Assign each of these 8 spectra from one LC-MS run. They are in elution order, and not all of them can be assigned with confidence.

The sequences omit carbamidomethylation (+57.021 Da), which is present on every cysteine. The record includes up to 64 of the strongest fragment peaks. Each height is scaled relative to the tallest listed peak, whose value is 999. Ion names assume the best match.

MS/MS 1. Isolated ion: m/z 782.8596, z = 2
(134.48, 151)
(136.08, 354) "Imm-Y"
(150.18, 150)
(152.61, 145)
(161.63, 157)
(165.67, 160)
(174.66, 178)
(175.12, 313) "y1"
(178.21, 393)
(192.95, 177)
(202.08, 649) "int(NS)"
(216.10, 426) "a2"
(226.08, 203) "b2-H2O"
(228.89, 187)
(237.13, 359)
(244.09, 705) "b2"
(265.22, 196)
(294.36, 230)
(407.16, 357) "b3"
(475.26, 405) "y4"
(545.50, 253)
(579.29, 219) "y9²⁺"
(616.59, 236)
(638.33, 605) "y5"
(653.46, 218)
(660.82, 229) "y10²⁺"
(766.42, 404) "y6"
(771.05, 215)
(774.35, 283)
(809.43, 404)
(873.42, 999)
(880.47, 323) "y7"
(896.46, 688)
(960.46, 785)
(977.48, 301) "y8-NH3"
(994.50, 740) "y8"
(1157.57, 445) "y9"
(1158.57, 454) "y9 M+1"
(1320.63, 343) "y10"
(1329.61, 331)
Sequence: NEYYNNKYNSVR picked at isotope +1 (confidence 90%)
Molecular formula: C68H98N20O23
Observed mass: 1563.705 Da (M+1 peak)

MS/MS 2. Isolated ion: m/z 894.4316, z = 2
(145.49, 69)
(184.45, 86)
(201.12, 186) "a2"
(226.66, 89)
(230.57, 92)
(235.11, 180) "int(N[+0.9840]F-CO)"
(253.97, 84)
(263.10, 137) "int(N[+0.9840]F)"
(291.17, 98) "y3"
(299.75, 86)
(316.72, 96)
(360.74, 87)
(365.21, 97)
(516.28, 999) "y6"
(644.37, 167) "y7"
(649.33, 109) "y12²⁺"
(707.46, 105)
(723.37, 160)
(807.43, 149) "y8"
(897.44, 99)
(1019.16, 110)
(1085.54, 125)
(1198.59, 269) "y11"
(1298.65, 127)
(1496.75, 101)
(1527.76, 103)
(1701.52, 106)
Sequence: EVN[+0.9840]FVNNYYKPGAGSK (confidence 60%) / EVNFVNN[+0.9840]YYKPGAGSK (confidence 15%)
Observed mass: 1786.849 Da

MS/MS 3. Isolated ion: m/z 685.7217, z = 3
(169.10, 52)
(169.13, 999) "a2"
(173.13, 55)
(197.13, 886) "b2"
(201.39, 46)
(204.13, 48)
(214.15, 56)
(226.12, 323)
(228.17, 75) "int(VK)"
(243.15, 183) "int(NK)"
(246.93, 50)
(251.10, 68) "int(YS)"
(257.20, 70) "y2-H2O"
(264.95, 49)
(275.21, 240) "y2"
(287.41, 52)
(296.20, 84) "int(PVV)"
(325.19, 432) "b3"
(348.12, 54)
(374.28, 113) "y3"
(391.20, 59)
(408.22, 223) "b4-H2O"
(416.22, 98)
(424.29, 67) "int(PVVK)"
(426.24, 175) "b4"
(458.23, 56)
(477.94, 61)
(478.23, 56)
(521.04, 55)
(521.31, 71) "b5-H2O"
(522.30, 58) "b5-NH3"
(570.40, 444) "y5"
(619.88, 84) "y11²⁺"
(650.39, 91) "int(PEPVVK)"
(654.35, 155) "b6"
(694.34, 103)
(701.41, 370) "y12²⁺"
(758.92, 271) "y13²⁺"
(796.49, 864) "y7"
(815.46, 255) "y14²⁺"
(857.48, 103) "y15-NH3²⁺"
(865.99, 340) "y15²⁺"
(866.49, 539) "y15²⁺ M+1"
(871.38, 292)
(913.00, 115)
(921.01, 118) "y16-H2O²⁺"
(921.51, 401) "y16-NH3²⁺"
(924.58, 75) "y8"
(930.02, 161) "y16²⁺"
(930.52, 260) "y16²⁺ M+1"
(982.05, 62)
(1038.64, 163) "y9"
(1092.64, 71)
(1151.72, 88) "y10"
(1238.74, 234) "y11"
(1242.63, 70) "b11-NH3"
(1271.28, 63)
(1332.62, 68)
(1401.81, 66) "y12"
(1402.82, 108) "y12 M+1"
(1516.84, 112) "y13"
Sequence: [+26.0157]-VAQTLDYSLNKPEPVVKK (confidence 85%)
Observed mass: 2054.143 Da

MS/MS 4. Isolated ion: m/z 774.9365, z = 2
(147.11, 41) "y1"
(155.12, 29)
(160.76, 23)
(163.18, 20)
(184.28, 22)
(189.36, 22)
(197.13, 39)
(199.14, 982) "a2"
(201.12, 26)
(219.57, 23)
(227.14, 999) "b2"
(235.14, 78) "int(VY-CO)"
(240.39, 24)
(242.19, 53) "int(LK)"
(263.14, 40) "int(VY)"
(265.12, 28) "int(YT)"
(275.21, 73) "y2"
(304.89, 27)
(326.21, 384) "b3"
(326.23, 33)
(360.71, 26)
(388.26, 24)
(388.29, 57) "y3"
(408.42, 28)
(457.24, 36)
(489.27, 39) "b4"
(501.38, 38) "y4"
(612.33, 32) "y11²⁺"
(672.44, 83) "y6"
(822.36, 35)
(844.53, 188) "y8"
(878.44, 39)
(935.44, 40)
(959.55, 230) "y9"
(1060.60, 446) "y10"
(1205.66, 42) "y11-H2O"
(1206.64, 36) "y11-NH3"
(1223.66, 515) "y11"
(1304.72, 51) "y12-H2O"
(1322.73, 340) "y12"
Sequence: [+26.0157]-SIVYTDATGNILKK (confidence 80%)
Observed mass: 1547.858 Da

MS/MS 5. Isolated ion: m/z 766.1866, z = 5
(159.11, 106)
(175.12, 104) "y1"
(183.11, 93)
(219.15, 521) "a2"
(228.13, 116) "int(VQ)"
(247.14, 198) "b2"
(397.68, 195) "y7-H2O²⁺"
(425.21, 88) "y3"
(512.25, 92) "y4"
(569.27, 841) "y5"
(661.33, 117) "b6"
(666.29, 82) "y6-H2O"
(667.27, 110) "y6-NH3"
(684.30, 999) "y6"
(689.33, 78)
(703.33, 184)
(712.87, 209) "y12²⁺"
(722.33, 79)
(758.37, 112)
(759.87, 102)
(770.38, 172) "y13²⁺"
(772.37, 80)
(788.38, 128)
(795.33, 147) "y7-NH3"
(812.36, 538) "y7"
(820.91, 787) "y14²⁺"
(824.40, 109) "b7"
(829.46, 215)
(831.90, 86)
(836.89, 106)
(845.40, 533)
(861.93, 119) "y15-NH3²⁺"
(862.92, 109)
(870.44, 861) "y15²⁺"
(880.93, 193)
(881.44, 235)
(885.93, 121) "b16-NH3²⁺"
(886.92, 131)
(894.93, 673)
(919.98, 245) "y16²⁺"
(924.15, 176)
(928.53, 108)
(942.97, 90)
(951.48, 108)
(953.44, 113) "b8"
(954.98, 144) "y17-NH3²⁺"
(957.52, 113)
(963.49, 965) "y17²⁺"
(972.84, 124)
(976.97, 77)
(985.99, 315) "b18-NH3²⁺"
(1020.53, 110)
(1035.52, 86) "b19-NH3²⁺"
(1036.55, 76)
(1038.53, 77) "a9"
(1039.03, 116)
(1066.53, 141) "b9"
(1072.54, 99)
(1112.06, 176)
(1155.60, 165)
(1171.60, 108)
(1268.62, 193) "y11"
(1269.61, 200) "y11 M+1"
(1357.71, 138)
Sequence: FVGDKNYELSNHLGNVLSVVTDRPLFVQN[+0.9840]GSSYR picked at isotope +1 (confidence 90%)
Molecular formula: C170H261N47O54
Observed mass: 3825.897 Da (M+1 peak)

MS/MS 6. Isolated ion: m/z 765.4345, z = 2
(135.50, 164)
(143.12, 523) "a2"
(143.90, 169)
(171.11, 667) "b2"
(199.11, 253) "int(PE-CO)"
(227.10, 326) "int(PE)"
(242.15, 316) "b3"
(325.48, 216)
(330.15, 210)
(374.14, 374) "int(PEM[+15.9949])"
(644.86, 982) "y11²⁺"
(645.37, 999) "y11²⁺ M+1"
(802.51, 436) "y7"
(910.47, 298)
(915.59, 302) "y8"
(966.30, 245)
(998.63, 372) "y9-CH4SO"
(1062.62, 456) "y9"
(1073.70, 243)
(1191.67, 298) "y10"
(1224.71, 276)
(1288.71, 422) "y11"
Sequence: GLAPEM[+15.9949]INLLTTLK (confidence 90%)
Molecular formula: C68H120N16O21S
Observed mass: 1528.854 Da

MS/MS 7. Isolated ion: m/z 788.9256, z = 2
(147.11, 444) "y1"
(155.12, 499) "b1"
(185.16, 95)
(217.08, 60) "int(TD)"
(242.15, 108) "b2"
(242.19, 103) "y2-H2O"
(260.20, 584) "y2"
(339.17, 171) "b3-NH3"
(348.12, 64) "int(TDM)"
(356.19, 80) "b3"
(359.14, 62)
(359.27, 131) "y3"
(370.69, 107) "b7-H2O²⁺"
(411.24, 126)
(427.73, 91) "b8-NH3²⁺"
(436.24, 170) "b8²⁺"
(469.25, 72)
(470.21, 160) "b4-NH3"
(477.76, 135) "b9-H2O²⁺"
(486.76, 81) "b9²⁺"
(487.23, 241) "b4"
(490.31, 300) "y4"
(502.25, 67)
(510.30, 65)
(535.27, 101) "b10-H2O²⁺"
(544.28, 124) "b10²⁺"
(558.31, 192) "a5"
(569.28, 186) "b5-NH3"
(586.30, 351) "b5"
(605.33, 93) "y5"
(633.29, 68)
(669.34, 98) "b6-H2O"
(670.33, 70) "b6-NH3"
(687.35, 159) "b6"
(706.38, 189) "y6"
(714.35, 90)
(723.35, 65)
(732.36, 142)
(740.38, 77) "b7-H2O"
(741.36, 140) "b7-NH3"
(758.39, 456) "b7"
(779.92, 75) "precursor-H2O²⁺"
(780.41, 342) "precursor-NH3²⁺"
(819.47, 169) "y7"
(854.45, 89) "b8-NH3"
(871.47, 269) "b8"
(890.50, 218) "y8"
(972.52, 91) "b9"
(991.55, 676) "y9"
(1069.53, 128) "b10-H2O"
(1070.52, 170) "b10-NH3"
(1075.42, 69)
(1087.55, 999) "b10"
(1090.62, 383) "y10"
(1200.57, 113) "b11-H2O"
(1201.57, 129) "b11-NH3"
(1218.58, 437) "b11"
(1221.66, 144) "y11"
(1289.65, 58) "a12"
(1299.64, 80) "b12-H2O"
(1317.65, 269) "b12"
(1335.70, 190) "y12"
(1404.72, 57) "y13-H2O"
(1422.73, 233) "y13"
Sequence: [+26.0157]-KSNMVTALTDMVIK (confidence 90%)
Observed mass: 1575.837 Da

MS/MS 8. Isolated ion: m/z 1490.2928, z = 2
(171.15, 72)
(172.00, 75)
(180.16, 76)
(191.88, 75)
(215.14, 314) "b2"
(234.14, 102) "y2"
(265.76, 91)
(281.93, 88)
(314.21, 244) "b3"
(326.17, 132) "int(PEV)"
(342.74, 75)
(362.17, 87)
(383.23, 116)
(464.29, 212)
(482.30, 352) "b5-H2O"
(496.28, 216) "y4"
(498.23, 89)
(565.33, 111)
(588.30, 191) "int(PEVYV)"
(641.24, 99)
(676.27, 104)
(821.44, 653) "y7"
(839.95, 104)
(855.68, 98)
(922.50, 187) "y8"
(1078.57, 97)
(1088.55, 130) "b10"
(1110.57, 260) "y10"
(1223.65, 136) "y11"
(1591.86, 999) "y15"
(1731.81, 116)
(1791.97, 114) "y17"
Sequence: TIVVSVNTNCVSLPGTILTSTPEVYVSK picked at isotope +1 (confidence 90%)
Molecular formula: C131H220N32O44S
Observed mass: 2978.571 Da (M+1 peak)

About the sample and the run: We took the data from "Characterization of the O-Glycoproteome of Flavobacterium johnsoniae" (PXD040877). The material is from Flavobacterium johnsoniae UW101. Proteins were subjected to digestion with trypsin. Source instrument: Orbitrap Fusion Lumos.